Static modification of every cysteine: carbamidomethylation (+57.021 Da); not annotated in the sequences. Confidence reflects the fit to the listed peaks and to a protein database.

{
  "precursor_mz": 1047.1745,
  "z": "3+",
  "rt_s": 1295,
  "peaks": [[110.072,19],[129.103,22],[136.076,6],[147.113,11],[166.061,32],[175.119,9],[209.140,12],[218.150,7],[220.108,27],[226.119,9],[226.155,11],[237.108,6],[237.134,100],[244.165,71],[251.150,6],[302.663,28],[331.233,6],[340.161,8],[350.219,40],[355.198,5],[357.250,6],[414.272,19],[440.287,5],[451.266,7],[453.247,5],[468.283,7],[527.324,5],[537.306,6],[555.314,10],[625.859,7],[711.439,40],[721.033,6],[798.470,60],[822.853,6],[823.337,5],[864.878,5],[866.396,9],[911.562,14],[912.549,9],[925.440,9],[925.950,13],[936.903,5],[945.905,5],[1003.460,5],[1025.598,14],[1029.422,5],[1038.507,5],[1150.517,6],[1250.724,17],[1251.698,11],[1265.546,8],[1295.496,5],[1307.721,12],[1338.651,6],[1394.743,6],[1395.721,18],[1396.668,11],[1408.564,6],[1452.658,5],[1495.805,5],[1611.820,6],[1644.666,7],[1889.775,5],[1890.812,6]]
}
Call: VHLTGDNEHFDTYDTSGPQNISPSLGLPK (confidence 99%)
Mods: none
Formula: C137H207N37O48
Monoisotopic mass: 3138.4894 Da
Mass error: +3.9 ppm
Backbone bonds with an ion: 19 of 28
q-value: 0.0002
Source protein: ThiC-associated domain-containing protein (LOC100843013, I1GPL5)
Taxon: Brachypodium distachyon
Measured neutral mass: 3138.502 Da
Order not fixed by the main ion series: V1-H2, G5-E8, T12-D14, P18-Q19, P23-L25
Marked peaks: 147.113 -> y1; 244.165 -> y2; 357.250 -> y3; 414.272 -> y4; 711.439 -> y7; 798.470 -> y8; 911.562 -> y9; 1025.598 -> y10; 1250.724 -> y12; 625.859 -> y12^2; 1307.721 -> y13; 1394.743 -> y14; 1495.805 -> y15; 237.134 -> b2; 350.219 -> b3; 451.266 -> b4; 866.396 -> b8; 1003.460 -> b9; 1150.517 -> b10; 1265.546 -> b11; 1644.666 -> b14; 822.853 -> b14^2; 1889.775 -> b17; 129.103 -> y1-H2O; 226.155 -> y2-H2O; 936.903 -> b17-NH3^2; 209.140 -> a2; 226.119 -> int(PQ); 251.150 -> int(HL); 340.161 -> int(PQN); 355.198 -> int(PSLG); 453.247 -> int(PQNI); 468.283 -> int(PSLGL); 110.072 -> H immonium; 136.076 -> Y immonium

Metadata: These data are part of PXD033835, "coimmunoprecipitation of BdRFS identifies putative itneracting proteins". Biological source: Brachypodium distachyon. The sample: material: leaf; health: healthy; extract: co-immunoprecipitation eluate, in-gel trypsin digest. Peptides were produced with trypsin as the protease. The fragmentation method was HCD, and the measurements were made on Q Exactive HF.